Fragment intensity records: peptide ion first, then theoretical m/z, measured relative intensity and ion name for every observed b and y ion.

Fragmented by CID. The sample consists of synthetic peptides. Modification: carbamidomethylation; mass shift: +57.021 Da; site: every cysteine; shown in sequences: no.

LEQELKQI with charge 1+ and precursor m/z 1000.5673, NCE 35
371.19 13 b3
388.26 10 y3
500.24 17 b4
501.34 9 y4
613.32 53 b5
630.38 3 y5
741.41 25 b6
758.44 11 y6
869.47 100 b7
887.48 5 y7

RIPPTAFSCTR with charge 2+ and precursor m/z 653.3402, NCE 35
270.19 17 b2
276.17 3 y2
283.18 1 b5(2+)
367.25 2 b3
371.17 1 y6(2+)
392.23 2 b7(2+)
421.69 1 y7(2+)
435.75 2 b8(2+)
436.20 3 y3
464.30 1 b4
470.22 6 y8(2+)
515.76 2 b9(2+)
518.75 48 y9(2+)
523.23 6 y4
565.35 6 b5
566.28 2 b10(2+)
575.29 5 y10(2+)
636.38 25 b6
670.30 5 y5
741.33 5 y6
783.45 14 b7
842.38 7 y7
870.48 10 b8
939.44 14 y8
1030.51 9 b9
1036.49 100 y9
1131.56 8 b10
1149.57 34 y10

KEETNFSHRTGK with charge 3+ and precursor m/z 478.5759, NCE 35
147.11 2 y1
194.10 1 b3(2+)
244.62 3 b4(2+)
258.14 3 b2
299.67 3 y5(2+)
305.18 1 y3
343.19 1 y6(2+)
387.19 4 b3
416.72 4 y7(2+)
461.28 100 y4
473.75 6 y8(2+)
487.22 2 b8(2+)
488.24 4 b4
524.27 2 y9(2+)
598.34 12 y5
602.28 5 b5
644.31 15 b11(2+)
653.31 85 y11(2+)
749.35 10 b6

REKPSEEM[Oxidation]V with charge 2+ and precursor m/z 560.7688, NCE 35
265.12 9 y2
286.15 9 b2
299.67 1 b5(2+)
364.19 2 b6(2+)
394.16 3 y3
414.25 36 b3
428.71 11 b7(2+)
482.72 6 y8(2+)
502.23 71 b8(2+)
511.30 100 b4
523.21 1 y4
598.33 2 b5
610.24 1 y5
707.29 32 y6
727.37 21 b6
835.39 4 y7
856.42 26 b7
964.43 1 y8
1003.45 1 b8

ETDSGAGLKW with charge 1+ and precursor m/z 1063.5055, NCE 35
333.19 14 y2
346.12 1 b3
446.28 4 y3
503.30 24 y4
561.22 14 b6
574.33 18 y5
618.24 15 b7
631.36 14 y6
718.39 100 y7
731.32 72 b8
833.42 32 y8
859.42 24 b9
934.46 26 y9

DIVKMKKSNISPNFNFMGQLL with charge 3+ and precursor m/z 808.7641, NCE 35
229.12 1 b2
245.19 3 y2
294.16 1 b5(2+)
328.19 2 b3
358.21 1 b6(2+)
373.24 1 y3
422.26 1 b7(2+)
430.27 3 y4
456.28 1 b4
465.78 1 b8(2+)
522.80 1 b9(2+)
561.31 3 y5
579.34 8 b10(2+)
587.32 3 b5
622.86 14 b11(2+)
671.38 1 b12(2+)
708.37 4 y6
715.42 8 b6
728.40 9 b13(2+)
801.94 3 b14(2+)
822.42 1 y7
843.51 1 b7
858.96 12 b15(2+)
919.49 3 y16(2+)
930.54 1 b8
932.49 23 b16(2+)
969.49 8 y8
985.01 4 y17(2+)
998.01 28 b17(2+)
1026.52 22 b18(2+)
1044.59 1 b9
1049.05 4 y18(2+)
1083.53 3 y9
1090.55 100 b19(2+)
1098.59 5 y19(2+)
1147.10 15 b20(2+)
1157.67 1 b10
1180.58 4 y10
1244.70 1 b11
1267.61 3 y11
1380.70 1 y12
1455.80 1 b13
1581.77 1 y14

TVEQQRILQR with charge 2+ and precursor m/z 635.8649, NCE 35
201.12 7 b2
303.18 17 y2
330.17 3 b3
343.23 2 y5(2+)
371.70 2 b6(2+)
407.26 5 y6(2+)
416.26 30 y3
428.24 1 b7(2+)
458.22 2 b4
471.29 100 y7(2+)
484.78 1 b8(2+)
529.35 34 y4
535.81 10 y8(2+)
548.81 2 b9(2+)
585.34 7 y9(2+)
586.28 5 b5
685.45 2 y5
742.38 19 b6
813.51 1 y6
855.47 10 b7
941.56 2 y7
968.55 24 b8
1070.61 3 y8
1096.61 47 b9
1169.67 1 y9

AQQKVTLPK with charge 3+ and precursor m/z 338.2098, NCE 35
122.59 1 y2(2+)
147.11 5 y1
179.13 1 y3(2+)
200.10 42 b2
228.63 7 b4(2+)
229.65 7 y4(2+)
244.17 35 y2
278.17 24 b5(2+)
279.19 16 y5(2+)
328.69 20 b6(2+)
343.23 3 y6(2+)
357.25 28 y3
385.23 7 b7(2+)
407.26 100 y7(2+)
433.76 3 b8(2+)
456.26 20 b4
458.30 82 y4
471.29 17 y8(2+)
555.32 6 b5
557.37 9 y5
656.37 3 b6
685.46 1 y6
769.46 1 b7
813.52 1 y7

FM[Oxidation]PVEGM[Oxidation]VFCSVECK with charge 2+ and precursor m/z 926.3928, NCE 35
295.11 3 b2
307.14 2 y2
392.16 1 b3
436.19 2 y3
465.20 1 y7(2+)
491.23 4 b4
535.25 1 y4
588.25 1 y9(2+)
620.27 3 b5
622.29 4 y5
677.30 1 b6
681.28 1 y11(2+)
779.34 100 y13(2+)
782.32 8 y6
824.33 1 b7
852.86 1 y14(2+)
929.39 1 y7
1028.45 4 y8
1070.47 3 b9
1175.49 1 y9
1230.50 3 b10
1232.51 14 y10
1317.53 1 b11
1361.55 12 y11
1416.60 3 b12
1460.62 1 y12
1545.64 2 b13
1557.67 25 y13
1704.71 1 y14
1705.67 1 b14

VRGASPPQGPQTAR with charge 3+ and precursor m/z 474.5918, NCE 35
157.10 1 b3(2+)
174.11 1 y3(2+)
175.12 2 y1
236.14 1 b5(2+)
238.13 1 y4(2+)
246.16 3 y2
256.18 1 b2
284.66 28 b6(2+)
286.66 30 y5(2+)
313.20 1 b3
315.17 33 y6(2+)
333.19 24 b7(2+)
347.20 10 y3
384.24 4 b4
397.22 100 b8(2+)
425.73 79 b9(2+)
427.73 9 y8(2+)
471.27 1 b5
474.26 1 b10(2+)
475.26 1 y4
476.25 1 y9(2+)
519.77 3 y10(2+)
538.29 10 b11(2+)
555.29 1 y11(2+)
568.32 3 b6
572.32 48 y5
583.80 2 y12(2+)
588.81 8 b12(2+)
624.33 5 b13(2+)
629.34 82 y6
661.85 1 y13(2+)
665.37 1 b7
757.40 14 y7
793.43 20 b8
850.45 10 b9
854.45 8 y8